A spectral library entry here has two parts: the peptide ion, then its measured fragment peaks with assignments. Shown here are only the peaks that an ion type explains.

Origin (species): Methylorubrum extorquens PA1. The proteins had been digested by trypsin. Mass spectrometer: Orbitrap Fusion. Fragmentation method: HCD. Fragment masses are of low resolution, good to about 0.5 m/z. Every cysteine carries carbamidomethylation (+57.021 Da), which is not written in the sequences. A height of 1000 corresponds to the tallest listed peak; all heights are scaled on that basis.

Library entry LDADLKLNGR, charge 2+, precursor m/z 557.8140
443.9 <1000> <y8^2+>
459.4 <692> <y4>
501.5 <589> <y9^2+>
587.6 <476> <y5>
415.4 <427> <b4>
350.7 <406> <y6^2+>
548.9 <349> <precursor-H2O^2+>
229.1 <344> <b2>
700.7 <275> <y6>
886.7 <145> <y8>
346.3 <123> <y3>
300.2 <120> <b3>
397.3 <111> <b4-H2O>
588.6 <100> <y5 13C>
175.1 <91> <y1>
883.7 <91> <b8>
815.6 <89> <y7>
Posterior probability: 99%

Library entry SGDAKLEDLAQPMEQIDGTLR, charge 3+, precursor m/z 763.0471
580.5 <1000> <y10^2+>
561.4 <522> <y5>
674.5 <442> <y6>
465.3 <417> <b9^2+>
931.6 <370> <y8>
446.3 <360> <y4>
816.6 <353> <b8>
929.6 <345> <b9>
915.4 <295> <y16^2+>
389.3 <236> <y3>
572.5 <218> <b6>
743.4 <215> <b14^2+>
1062.6 <211> <y9>
757.5 <207> <precursor-H2O^3+>
950.1 <174> <b18^2+>
Posterior probability: 99%

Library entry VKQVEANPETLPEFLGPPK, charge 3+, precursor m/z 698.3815
442.9 <1000> <y8^2+>
884.6 <769> <y8>
769.5 <407> <b7>
885.6 <337> <y8 13C>
227.2 <291> <y2-NH3>
658.5 <210> <y6>
498.4 <134> <b9^2+>
1098.6 <118> <y10>
398.3 <108> <y4>
659.3 <103> <y6 13C>
549.2 <100> <b10^2+>
341.2 <93> <y3>
787.6 <89> <y7>
605.4 <88> <b11^2+ or y11-H2O^2+>
226.3 <79> <y2-H2O>
Posterior probability: 99%

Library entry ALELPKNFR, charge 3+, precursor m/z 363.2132
661.5 <1000> <y5>
331.2 <830> <y5^2+>
157.1 <593> <a2 or y1-H2O>
436.3 <250> <y3>
564.4 <245> <y4>
662.7 <235> <y5 13C>
322.4 <192> <y2>
443.5 <176> <y7-H2O^2+>
302.2 <140> <y7^3+>
175.1 <116> <y1>
387.7 <114> <y6^2+>
185.2 <109> <b2>
774.5 <96> <y6>
419.3 <62> <y3-NH3>
120.1 <60> <immonium F>
452.3 <57> <y7^2+>
565.4 <48> <y4 13C>
Posterior probability: 99%

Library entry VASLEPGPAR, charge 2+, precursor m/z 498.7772
826.6 <1000> <y8>
171.1 <983> <b2>
143.1 <843> <a2>
626.4 <743> <y6>
258.1 <444> <b3>
175.1 <326> <y1>
353.3 <320> <b4-H2O>
249.2 <318> <y5^2+>
827.6 <261> <y8 13C>
240.2 <245> <b3-H2O>
739.6 <205> <y7>
383.3 <199> <y4-NH3>
482.4 <196> <b5-H2O>
325.3 <189> <y3-H2O>
897.6 <166> <y9>
400.3 <163> <y4>
627.6 <161> <y6 13C>
Posterior probability: 99%